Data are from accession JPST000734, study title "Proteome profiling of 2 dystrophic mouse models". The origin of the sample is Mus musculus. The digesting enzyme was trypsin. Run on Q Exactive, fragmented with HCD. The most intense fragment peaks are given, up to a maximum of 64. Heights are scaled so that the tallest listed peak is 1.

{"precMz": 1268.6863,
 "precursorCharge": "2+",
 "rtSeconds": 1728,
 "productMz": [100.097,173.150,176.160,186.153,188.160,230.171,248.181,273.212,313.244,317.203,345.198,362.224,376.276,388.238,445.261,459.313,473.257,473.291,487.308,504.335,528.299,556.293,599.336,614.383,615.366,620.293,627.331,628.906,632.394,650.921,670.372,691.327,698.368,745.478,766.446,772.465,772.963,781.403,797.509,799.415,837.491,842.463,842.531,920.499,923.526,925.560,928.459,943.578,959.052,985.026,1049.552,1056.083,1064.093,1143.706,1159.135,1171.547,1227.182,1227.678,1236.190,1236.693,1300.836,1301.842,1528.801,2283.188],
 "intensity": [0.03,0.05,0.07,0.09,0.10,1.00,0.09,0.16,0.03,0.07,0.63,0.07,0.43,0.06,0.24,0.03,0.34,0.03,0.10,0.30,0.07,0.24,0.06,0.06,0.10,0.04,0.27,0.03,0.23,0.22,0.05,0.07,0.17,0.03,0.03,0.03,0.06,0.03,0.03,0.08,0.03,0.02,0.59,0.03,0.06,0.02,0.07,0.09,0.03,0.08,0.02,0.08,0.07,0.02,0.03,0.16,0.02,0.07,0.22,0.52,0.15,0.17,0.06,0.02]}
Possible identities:
- [+229.1629]-DQM[+15.9949]AATEQ[+0.9840]DK[+229.1629]TPLQQK[+229.1629] (0.50)
- [+229.1629]-DQM[+15.9949]AATEQDK[+229.1629]TPLQQK[+229.1629] selected as M+1 (0.40)
The extra dalton could be deamidation or an isotope peak.
Protein match: Sarcoplasmic/endoplasmic reticulum calcium ATPase 1 (Atp2a1, Q8R429)
Position in protein: 237-252
Protein's organism: Mus musculus
Ions assigned for the first candidate: 230.171 = cleaved tag, 317.203 = a1, 345.198 = b1, 376.276 = y1, 445.261 = a2, 459.313 = int K[+229.1629]T, 473.257 = b2, 473.291 = int DK[+229.1629], 487.308 = y2-NH3, 504.335 = y2, 556.293 = b3-CH4SO, 614.383 = y3-H2O, 615.366 = y3-NH3, 620.293 = b3, 627.331 = b4-CH4SO, 632.394 = y3, 691.327 = b4, 698.368 = b5-CH4SO, 745.478 = y4, 772.963 = y9(2+), 799.415 = b6-CH4SO, 842.531 = y5, 923.526 = y12(2+), 925.560 = y6-H2O, 928.459 = b7-CH4SO, 943.578 = y6, 1300.836 = y7, 1301.842 = y7 iso1